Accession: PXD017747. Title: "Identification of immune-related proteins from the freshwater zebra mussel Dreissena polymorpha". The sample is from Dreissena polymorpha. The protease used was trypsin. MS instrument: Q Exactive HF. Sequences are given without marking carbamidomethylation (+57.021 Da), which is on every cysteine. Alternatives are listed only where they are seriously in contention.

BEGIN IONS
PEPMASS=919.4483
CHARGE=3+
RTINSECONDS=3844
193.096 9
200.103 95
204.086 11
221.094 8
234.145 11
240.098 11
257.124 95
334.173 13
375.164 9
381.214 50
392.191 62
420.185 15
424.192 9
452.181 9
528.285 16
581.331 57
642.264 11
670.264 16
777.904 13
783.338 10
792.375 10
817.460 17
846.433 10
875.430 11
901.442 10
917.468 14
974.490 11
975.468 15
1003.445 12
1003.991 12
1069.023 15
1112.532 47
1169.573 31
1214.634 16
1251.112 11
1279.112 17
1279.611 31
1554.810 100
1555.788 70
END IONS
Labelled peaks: GY-28 internal at 193.10, b2 at 200.10, GY internal at 221.09, y2 at 234.15, b3-17 at 240.10, b3 at 257.12, GYI internal at 334.17, y3 at 381.21, a4 at 392.19, b4 at 420.19, y5 at 581.33, y13^2 at 777.90, y7 at 817.46, y14^2 at 846.43, y16^2 at 917.47, y19^2 at 1069.02, y20^2 at 1112.53, y10 at 1214.63, y23^2 at 1279.11, y23^2 M+1 at 1279.61, y13 at 1554.81
Best hit: AQGYISMGDAAHPKDNPWHVSLFSK [0.99]
Formula: C124H182N34O36S; Calculated monoisotopic mass: 2755.3177 Da; Mass error: +2.0 ppm; Bond coverage: 13 of 24; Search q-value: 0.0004; Observed mass: 2755.323 Da; Order taken from the database: A1-Q2, M7-D9, P13-D15, N16-W18, H19-V20, S21-L22, S24-K25